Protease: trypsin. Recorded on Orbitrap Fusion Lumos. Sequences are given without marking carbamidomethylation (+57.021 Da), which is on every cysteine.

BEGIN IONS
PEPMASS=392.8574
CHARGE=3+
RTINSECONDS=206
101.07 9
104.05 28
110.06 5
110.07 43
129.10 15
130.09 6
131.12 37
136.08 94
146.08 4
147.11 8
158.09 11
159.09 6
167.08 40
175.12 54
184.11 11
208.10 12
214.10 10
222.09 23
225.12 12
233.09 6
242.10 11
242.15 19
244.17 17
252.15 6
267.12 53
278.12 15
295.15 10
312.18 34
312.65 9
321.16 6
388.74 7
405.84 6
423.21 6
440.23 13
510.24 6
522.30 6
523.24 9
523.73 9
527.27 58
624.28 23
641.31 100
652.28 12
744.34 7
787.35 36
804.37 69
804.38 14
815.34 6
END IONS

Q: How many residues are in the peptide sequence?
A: Length: 9 residues.

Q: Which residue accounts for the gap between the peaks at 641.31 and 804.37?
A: The gap comes to 163.06. The residue that fits is tyrosine (Y), residue mass 163.06.

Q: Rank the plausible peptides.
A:
  LQMYNSQHR | 99%

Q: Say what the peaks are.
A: 175.12 (y1), 312.18 (y2), 440.23 (y3), 527.27 (y4), 641.31 (y5), 321.16 (y5²⁺), 804.37 (y6), 242.15 (b2), 158.09 (y1-NH3), 295.15 (y2-NH3), 423.21 (y3-NH3), 510.24 (y4-NH3), 624.28 (y5-NH3), 312.65 (y5-NH3²⁺), 787.35 (y6-NH3), 225.12 (b2-NH3), 278.12 (internal YN), 101.07 (Q immonium), 104.05 (M immonium), 110.07 (H immonium), 136.08 (Y immonium)

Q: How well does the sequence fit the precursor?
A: The computed m/z is 392.8575; the error is therefore -0.2 ppm.